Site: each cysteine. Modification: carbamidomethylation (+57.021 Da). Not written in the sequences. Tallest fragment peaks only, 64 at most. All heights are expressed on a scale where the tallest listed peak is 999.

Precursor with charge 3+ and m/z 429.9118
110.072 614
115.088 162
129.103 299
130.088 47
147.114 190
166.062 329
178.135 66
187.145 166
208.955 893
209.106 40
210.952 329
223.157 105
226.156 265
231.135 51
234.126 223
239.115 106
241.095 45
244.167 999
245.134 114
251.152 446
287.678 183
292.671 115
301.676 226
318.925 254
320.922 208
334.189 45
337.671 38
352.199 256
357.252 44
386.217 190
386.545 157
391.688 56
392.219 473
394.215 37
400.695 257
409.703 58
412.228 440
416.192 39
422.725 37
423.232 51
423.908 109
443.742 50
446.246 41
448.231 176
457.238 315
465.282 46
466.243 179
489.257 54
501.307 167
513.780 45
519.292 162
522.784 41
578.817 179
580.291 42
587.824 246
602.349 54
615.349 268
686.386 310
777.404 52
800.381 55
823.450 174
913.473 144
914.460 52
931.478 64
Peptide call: IHTIHANGSLPK
How sure: 0.99
PTMs: none
Chemical formula: C57H94N18O16
Bonds covered: 11 of 11
From protein: Ethanolamine kinase 2 (ETNK2, Q9NVF9)
Taxon: Homo sapiens
Order taken from the database: none
Assigned peaks: 244.167: y2, 110.072: H immonium, 392.219: y11+++, 251.152: b2, 412.228: y8++, 457.238: b9-H2O++, 686.386: y7, 129.103: y1-H2O, 615.349: y6, 226.156: y2-H2O, 352.199: b3, 587.824: y11++, 301.676: b5++, 147.114: y1, 466.243: b9++, 578.817: y11-H2O++, 823.450: y8, 501.307: y5, 519.292: y10++, 913.473: b9-H2O, 292.671: b5-H2O++, 423.908: precursor-H2O+++, 239.115: internal HT, 223.157: a2, 931.478: b9, 602.349: b5, 489.257: internal HTIH, 914.460: b9-NH3, 130.088: y1-NH3, 465.282: b4, 334.189: b3-H2O, 513.780: b10-H2O++, 357.252: y3, 522.784: b10++, 209.106: internal HA, 394.215: b7++, 422.725: b8++

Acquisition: Sample from Homo sapiens. The digest was prepared with trypsin. Peptide fragmentation: HCD.